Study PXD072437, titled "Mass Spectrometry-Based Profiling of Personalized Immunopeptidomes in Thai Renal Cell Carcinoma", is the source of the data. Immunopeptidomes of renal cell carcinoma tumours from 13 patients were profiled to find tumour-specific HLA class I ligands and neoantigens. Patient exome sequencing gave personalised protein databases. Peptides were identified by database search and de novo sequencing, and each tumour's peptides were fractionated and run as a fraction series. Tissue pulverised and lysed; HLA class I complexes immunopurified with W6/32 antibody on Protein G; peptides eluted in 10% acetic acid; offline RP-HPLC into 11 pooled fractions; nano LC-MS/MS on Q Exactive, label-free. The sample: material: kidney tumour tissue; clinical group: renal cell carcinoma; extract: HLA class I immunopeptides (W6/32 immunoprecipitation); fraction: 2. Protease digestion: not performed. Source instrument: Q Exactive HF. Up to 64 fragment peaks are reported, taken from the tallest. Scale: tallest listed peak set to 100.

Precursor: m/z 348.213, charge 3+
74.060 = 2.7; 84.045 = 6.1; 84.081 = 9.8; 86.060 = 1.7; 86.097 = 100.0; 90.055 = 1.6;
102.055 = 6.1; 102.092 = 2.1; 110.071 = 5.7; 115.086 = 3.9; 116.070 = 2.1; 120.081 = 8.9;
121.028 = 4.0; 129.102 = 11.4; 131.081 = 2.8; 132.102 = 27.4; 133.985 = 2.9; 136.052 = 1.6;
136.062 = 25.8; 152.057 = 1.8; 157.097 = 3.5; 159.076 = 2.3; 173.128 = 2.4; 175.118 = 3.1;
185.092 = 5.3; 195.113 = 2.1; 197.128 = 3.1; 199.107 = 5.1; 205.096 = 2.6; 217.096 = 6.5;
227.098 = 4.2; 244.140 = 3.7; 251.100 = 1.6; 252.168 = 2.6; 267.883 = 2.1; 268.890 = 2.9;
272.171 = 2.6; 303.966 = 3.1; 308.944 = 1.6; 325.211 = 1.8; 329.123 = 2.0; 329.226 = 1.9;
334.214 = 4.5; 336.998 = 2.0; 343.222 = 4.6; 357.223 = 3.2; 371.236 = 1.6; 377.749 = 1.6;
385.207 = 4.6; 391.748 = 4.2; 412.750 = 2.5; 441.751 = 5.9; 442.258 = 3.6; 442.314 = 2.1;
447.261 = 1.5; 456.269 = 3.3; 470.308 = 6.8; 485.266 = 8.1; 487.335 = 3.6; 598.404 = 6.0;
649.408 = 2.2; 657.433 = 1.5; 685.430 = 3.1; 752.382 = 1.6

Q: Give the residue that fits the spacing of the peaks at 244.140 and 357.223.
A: Gap: 113.083 | Match: leucine or isoleucine (L/I) | Residue mass: 113.084

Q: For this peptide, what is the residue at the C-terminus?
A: L/I (leucine or isoleucine).

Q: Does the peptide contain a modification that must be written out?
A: No.

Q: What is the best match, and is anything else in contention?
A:
* SRILKSPEI - very high, 99%

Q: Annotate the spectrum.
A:
84.045,E-H2O immonium
84.081,K-NH3 immonium
86.097,L/I immonium
102.055,E immonium
132.102,y1
157.097,SP-CO internal
185.092,SP internal
244.140,b2
329.226,a3
334.214,b6-H2O 2+
343.222,b6 2+
357.223,b3
391.748,b7 2+
442.314,a4
447.261,b8-H2O 2+
456.269,b8 2+
470.308,b4
598.404,b5
685.430,b6

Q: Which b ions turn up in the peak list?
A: b2, b3, b4, b5, b6, b7 and b8.

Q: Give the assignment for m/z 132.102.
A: m/z 132.102 = y1; the last residue (I), charge 1+.

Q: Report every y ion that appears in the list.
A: y1.

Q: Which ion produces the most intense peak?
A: The ion observed at m/z 86.097 is L/I immonium. It represents the immonium ion of leucine or isoleucine.